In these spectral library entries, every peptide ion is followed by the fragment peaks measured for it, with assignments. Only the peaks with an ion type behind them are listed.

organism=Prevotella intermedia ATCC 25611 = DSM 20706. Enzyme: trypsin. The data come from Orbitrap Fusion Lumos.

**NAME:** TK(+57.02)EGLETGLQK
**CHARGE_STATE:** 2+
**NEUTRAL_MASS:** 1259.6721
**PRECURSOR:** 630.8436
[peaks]
101.071[15.0%] (immonium Q)
102.055[3.6%] (immonium E)
129.102[57.2%] (y1-H2O)
130.086[21.4%] (y1-NH3)
147.113[36.4%] (y1)
171.112[6.3%] (int(GL))
214.155[8.0%] (int(LQ-CO))
242.150[12.9%] (int(LQ))
257.161[8.7%] (y2-H2O)
258.145[28.1%] (y2-NH3)
270.145[65.0%] (b2-NH3)
275.171[17.1%] (y2)
287.172[12.3%] (b2)
388.255[5.4%] (y3)
416.214[24.6%] (b3)
445.277[17.1%] (y4)
546.325[19.0%] (y5)
580.319[29.9%] (y10²⁺)
586.320[10.0%] (b5)
622.326[8.5%] (precursor-NH3²⁺)
675.369[14.2%] (y6)
715.360[9.4%] (b6)
788.450[9.1%] (y7)
845.472[55.6%] (y8)
873.433[12.4%] (b8)
956.503[17.5%] (y9-H2O)
974.514[100.0%] (y9)
986.516[12.1%] (b9)
1114.579[12.0%] (b10)
END
Estimated probability: 90%

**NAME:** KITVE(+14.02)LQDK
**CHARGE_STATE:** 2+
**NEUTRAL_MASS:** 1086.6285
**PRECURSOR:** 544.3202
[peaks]
84.081[37.5%] (immonium K-NH3)
86.097[11.5%] (immonium L/I)
101.071[2.9%] (immonium Q)
101.108[6.4%] (a1)
129.103[100.0%] (y1-H2O)
130.087[4.8%] (y1-NH3)
147.113[10.1%] (y1)
183.113[1.6%] (int(TV-H2O))
187.145[3.7%] (int(IT-CO))
201.124[1.6%] (int(TV))
214.193[3.6%] (a2)
215.140[2.6%] (int(IT))
224.177[4.2%] (b2-H2O)
225.161[4.0%] (b2-NH3)
242.188[10.5%] (b2)
243.135[2.2%] (int(VE(+14.02)))
262.141[9.0%] (y2)
343.235[3.0%] (b3)
344.184[7.7%] (int(TVE(+14.02)))
357.178[1.7%] (int(LQD))
372.190[4.5%] (y3-H2O)
373.174[6.5%] (y3-NH3)
385.209[3.0%] (int(E(+14.02)LQ))
390.201[7.9%] (y3)
414.309[3.1%] (a4)
442.308[2.2%] (b4)
457.268[4.7%] (int(ITVE(+14.02)))
486.259[1.6%] (y4-NH3)
503.286[9.2%] (y4)
535.321[5.0%] (precursor-H2O²⁺)
535.813[8.4%] (precursor-NH3²⁺)
585.366[2.2%] (b5)
628.332[2.0%] (y5-H2O)
646.345[14.7%] (y5)
745.413[13.4%] (y6)
808.490[1.7%] (b7-H2O)
828.449[2.5%] (y7-H2O)
846.462[85.1%] (y7)
941.534[5.6%] (b8)
959.547[26.7%] (y8)
END
Estimated probability: 90%

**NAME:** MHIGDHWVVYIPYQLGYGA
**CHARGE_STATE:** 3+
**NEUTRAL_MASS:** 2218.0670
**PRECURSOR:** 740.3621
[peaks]
110.071[8.5%] (immonium H)
136.075[100.0%] (immonium Y)
147.076[10.4%] (y2)
159.091[20.7%] (immonium W)
269.107[14.7%] (b2)
310.140[10.1%] (y3)
389.182[61.6%] (int(PYQ))
439.190[17.4%] (b7²⁺)
488.730[18.1%] (b8²⁺)
502.267[11.8%] (int(IPYQ))
538.261[47.4%] (b9²⁺)
619.792[46.4%] (b10²⁺)
676.335[37.2%] (b11²⁺)
691.297[11.7%] (b6)
724.860[26.3%] (b12²⁺)
877.374[11.8%] (b7)
976.445[20.5%] (b8)
1075.512[26.0%] (b9)
1238.578[43.5%] (b10)
1351.664[46.5%] (b11)
END
Estimated probability: 99%